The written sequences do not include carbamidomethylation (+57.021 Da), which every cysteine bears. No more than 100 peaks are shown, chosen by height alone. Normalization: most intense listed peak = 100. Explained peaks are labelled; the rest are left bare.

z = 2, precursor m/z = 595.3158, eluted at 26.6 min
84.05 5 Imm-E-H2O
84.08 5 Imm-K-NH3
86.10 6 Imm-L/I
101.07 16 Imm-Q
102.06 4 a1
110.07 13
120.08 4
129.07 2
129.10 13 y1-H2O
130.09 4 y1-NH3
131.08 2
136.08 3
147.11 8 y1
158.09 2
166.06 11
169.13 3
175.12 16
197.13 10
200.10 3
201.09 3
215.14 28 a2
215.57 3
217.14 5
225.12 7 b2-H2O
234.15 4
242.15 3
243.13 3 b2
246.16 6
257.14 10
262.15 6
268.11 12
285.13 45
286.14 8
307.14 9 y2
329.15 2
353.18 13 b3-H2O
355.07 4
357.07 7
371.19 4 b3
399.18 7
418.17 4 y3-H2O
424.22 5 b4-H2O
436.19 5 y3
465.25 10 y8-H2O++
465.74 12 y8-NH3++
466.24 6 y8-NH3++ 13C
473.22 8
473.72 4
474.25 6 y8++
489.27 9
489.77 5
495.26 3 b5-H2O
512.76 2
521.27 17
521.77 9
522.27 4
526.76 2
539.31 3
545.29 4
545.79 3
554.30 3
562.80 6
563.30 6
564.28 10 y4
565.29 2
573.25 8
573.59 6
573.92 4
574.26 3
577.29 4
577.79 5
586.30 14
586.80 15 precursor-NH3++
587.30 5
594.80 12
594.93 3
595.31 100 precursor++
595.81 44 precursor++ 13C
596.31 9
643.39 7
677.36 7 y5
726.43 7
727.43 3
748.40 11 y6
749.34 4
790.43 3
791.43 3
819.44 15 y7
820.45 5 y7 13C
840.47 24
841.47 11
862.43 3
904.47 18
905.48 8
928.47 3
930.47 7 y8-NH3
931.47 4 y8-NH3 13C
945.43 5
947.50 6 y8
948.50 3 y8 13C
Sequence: EIQAALKECK (high)
Chemical formula: C50H88N14O17S
Monoisotopic mass: 1188.6173 Da
Backbone bonds with an ion: 8 of 9
Protein: Phosphoglycerate kinase (Esi_0151_0005, D8LFP9)
Location: 350-359
Order not fixed by the main ion series: E1-I2
Likely interfering peptide: FHNM[+15.9949]GAQLVR, 2+, precursor 594.80. Ions: y1 = 175.12, b2 = 285.13, b3 = 399.18, y6 = 643.39, y7 = 790.43, y8 = 904.47

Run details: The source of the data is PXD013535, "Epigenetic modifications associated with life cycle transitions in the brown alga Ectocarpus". Sample species: Ectocarpus siliculosus. The sample: strain: Ec32; material: histones from isolated nuclei; extract: acid-extracted histones, SDS-PAGE gel band, protease digest. Peptides were generated by digestion with trypsin. Mass spectrometer: Q Exactive HF-X. Fragmentation method: HCD.